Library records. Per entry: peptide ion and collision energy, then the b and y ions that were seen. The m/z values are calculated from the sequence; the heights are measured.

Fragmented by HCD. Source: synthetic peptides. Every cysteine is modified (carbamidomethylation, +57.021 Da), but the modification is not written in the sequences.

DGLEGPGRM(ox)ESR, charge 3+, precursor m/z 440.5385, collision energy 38
173.056	22	b2
175.119	28	y1
262.151	100	y2
286.140	11	b3
347.669	2	y5^2
376.179	7	y6^2
391.194	9	y3
424.706	12	y7^2
453.217	50	y8^2
517.738	36	y9^2
538.229	4	y4
574.280	2	y10^2
602.791	1	y11^2

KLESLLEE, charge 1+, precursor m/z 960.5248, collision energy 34
148.060	3	y1
242.186	28	b2
277.103	10	y2
371.229	59	b3
390.187	11	y3
458.261	34	b4
503.271	3	y4
571.345	100	b5
590.303	2	y5
684.429	78	b6
719.346	2	y6
813.472	45	b7
832.430	1	y7

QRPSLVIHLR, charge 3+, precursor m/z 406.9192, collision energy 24
175.119	18	y1
213.135	34	y3^2
269.677	28	y4^2
285.167	3	b2
288.203	27	y2
291.672	9	b5^2
319.211	9	y5^2
341.206	8	b6^2
397.748	7	b7^2
425.262	94	y3
466.277	4	b8^2
467.795	4	y8^2
469.252	23	b4
522.819	2	b9^2
538.346	97	y4
545.846	2	y9^2
582.336	100	b5
637.414	16	y5
681.404	61	b6
794.488	15	b7

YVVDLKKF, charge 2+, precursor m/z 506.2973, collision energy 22
166.086	15	y1
263.139	83	b2
268.184	1	y4^2
294.181	12	y2
362.207	8	b3
375.231	23	y6^2
422.276	5	y3
423.758	8	b7^2
424.766	11	y7^2
477.234	7	b4
535.360	11	y4
590.318	4	b5
650.387	23	y5
718.413	3	b6
749.456	100	y6
846.508	8	b7
848.524	6	y7

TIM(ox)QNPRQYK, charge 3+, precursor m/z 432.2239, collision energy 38
147.113	42	y1
215.139	16	b2
310.176	16	y2
346.198	14	y5^2
403.219	11	y6^2
438.235	7	y3
467.249	13	y7^2
540.766	25	y8^2
594.336	8	y4
597.308	3	y9^2
691.389	100	y5
805.432	65	y6
857.430	1	b7
933.490	21	y7

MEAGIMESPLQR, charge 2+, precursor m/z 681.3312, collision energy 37
175.119	26	y1
261.090	62	b2
303.178	4	y2
332.127	16	b3
389.149	18	b4
416.262	23	y3
430.718	1	y7^2
502.233	3	b5
513.314	27	y4
600.346	62	y5
729.389	43	y6
860.429	100	y7
973.514	15	y8
1030.535	37	y9
1101.572	43	y10
1230.615	6	y11

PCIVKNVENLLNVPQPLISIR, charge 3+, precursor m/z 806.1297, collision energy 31
175.119	4	y1
258.091	15	b2
288.203	1	y2
349.732	2	y6^2
371.175	15	b3
375.235	6	y3
406.228	1	b7^2
462.287	9	y8^2
470.243	15	b4
470.750	2	b8^2
488.319	3	y4
527.771	9	b9^2
584.313	15	b10^2
598.338	2	b5
601.403	1	y5
640.855	4	b11^2
697.877	7	b12^2
698.456	33	y6
712.381	3	b6
747.411	5	b13^2
811.449	5	b7
826.515	4	y7
908.493	1	b16^2
923.567	100	y8
940.492	3	b8
1022.636	5	y9
1054.535	3	b9
1121.635	1	b20^2
1136.679	13	y10
1167.619	3	b10
1249.763	3	y11
1280.703	1	b11
1362.847	1	y12
1394.746	1	b12
1493.814	2	b13
1705.001	1	y15

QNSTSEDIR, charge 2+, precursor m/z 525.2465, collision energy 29
175.119	40	y1
243.109	7	b2
288.203	100	y2
403.230	10	y3
532.273	14	y4
619.305	54	y5
720.352	13	y6
807.384	47	y7
921.427	11	y8

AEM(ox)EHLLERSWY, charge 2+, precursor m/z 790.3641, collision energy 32
182.081	8	y1
201.087	22	b2
348.122	13	b3
368.160	3	y2
477.165	5	b4
552.285	37	y8^2
563.271	8	b9^2
606.788	8	b10^2
611.294	26	y4
614.224	21	b5
616.807	2	y9^2
690.324	17	y10^2
699.827	5	b11^2
727.308	12	b6
740.336	44	y5
754.846	3	y11^2
840.392	7	b7
853.420	100	y6
966.504	91	y7
969.435	4	b8
1103.563	51	y8
1125.536	1	b9
1212.568	2	b10
1232.606	19	y9
1379.641	2	y10

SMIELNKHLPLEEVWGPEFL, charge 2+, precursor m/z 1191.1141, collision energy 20
279.170	4	y2
505.266	46	y4
562.287	69	y5
574.291	5	b5
688.333	5	b6
748.366	64	y6
816.428	11	b7
817.435	8	b14^2
847.435	16	y7
847.451	16	y14^2
910.474	20	b15^2
938.985	21	b16^2
961.015	6	y16^2
976.477	11	y8
1025.536	9	y17^2
1052.033	39	b18^2
1066.571	100	b9
1082.078	5	y18^2
1125.567	60	b19^2
1147.598	4	y19^2
1276.708	9	b11
1315.657	51	y11
1405.751	16	b12
1428.741	7	y12
1534.793	12	b13
1565.800	6	y13
1633.862	27	b14
1876.963	13	b16

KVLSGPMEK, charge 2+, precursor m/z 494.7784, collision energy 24
147.113	18	y1
228.171	7	b2
276.155	3	y2
341.255	5	b3
561.270	10	y5
648.302	31	y6
761.386	100	y7
842.444	15	b8
860.455	65	y8

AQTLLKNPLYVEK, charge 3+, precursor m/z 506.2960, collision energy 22
147.113	2	y1
200.103	26	b2
269.647	1	y4^2
276.155	2	y2
301.151	5	b3
374.716	14	y6^2
375.224	9	y3
385.232	4	b7^2
414.235	2	b4
431.737	2	y7^2
433.758	6	b8^2
490.300	2	b9^2
495.785	5	y8^2
527.319	3	b5
538.287	26	y4
552.327	10	y9^2
571.832	1	b10^2
608.869	13	y10^2
651.371	6	y5
655.414	2	b6
659.392	100	y11^2
723.422	2	y12^2
748.424	10	y6
769.457	7	b7
862.467	4	y7
979.594	1	b9
990.562	1	y8

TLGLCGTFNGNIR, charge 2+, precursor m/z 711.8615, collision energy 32
175.119	12	y1
215.139	30	b2
272.160	59	b3
288.203	2	y2
385.245	6	b4
459.267	13	y4
519.743	11	y9^2
545.275	2	b5
573.310	15	y5
602.297	7	b6
661.338	2	y12^2
703.344	2	b7
720.379	26	y6
821.426	18	y7
878.448	83	y8
1038.479	100	y9
1151.563	14	y10
1208.584	66	y11

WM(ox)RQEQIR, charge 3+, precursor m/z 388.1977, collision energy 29
175.119	32	y1
288.203	16	y2
415.236	34	y6^2
416.262	23	y3
488.753	100	y7^2
545.304	14	y4
673.363	15	y5